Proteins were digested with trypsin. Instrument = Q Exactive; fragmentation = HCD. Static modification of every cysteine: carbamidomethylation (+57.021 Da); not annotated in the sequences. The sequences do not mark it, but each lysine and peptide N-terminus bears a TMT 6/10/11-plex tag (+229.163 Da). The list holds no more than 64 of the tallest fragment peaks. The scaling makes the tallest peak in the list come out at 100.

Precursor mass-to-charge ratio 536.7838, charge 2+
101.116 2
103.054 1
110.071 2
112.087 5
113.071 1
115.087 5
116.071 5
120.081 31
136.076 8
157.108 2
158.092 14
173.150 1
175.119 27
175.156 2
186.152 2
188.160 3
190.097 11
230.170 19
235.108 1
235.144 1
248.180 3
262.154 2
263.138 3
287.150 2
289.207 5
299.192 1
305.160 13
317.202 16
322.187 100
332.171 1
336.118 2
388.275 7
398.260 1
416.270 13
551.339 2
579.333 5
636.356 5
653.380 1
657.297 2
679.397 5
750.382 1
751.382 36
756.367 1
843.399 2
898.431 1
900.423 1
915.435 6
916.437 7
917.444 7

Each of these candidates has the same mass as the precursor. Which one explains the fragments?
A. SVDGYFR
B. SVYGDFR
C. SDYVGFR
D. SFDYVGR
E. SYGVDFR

(B)
A count of matched b and y ions gives 7 for A, 9 for B, 5 for C, 3 for D and 6 for E.

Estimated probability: 99%
Fragment annotation:
m/z 322.19: y2
m/z 751.38: b5
m/z 120.08: Imm-F
m/z 175.12: y1
m/z 230.17: intact tag
m/z 317.20: b1
m/z 158.09: y1-NH3
m/z 416.27: b2
m/z 305.16: y2-NH3
m/z 136.08: Imm-Y
m/z 388.28: a2
m/z 289.21: a1
m/z 112.09: Imm-R-NH3
m/z 636.36: b4
m/z 579.33: b3
m/z 263.14: int. VY
m/z 336.12: int. YGD
m/z 551.34: a3
m/z 157.11: y1-H2O
m/z 657.30: y5
m/z 398.26: b2-H2O
m/z 235.14: int. VY-CO
m/z 756.37: y6